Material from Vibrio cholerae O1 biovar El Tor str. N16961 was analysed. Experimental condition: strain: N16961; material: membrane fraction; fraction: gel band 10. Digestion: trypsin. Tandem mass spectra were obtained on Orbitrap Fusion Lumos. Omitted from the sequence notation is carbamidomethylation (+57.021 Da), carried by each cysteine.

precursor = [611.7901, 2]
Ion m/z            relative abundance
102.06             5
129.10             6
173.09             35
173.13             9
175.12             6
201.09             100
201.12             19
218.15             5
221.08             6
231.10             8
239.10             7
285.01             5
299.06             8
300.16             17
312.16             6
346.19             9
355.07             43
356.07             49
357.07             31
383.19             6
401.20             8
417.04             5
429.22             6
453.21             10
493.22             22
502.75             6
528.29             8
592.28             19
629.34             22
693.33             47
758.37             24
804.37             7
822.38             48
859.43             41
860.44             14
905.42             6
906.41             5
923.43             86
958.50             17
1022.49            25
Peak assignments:
175.12	y1 +R
346.19	y3 +NG
493.22	y4 +M(ox)
592.28	y5 +V
693.33	y6 +T
822.38	y7 +E
923.43	y8 +T
1022.49	y9 +V
201.09	b2 +AE
300.16	b3 +V
401.20	b4 +T
429.22	y4-CH4SO
528.29	y5-CH4SO
629.34	y6-CH4SO
804.37	y7-H2O
859.43	y8-CH4SO
905.42	y8-H2O
453.21	y8-H2O^2+
958.50	y9-CH4SO
502.75	y9-H2O^2+
383.19	b4-H2O
173.09	a2
231.10	TE internal
102.06	Imm-E
Top candidate: AEVTETVM(ox)NGR (confident, 99%)
Monoisotopic mass: 1221.5660 Da | Error: -0.2 ppm | Bond coverage: 8 of 10 | From protein: Cbb3-type cytochrome c oxidase subunit (VC_1439, Q9KS22) | Neutral mass: 1221.566 Da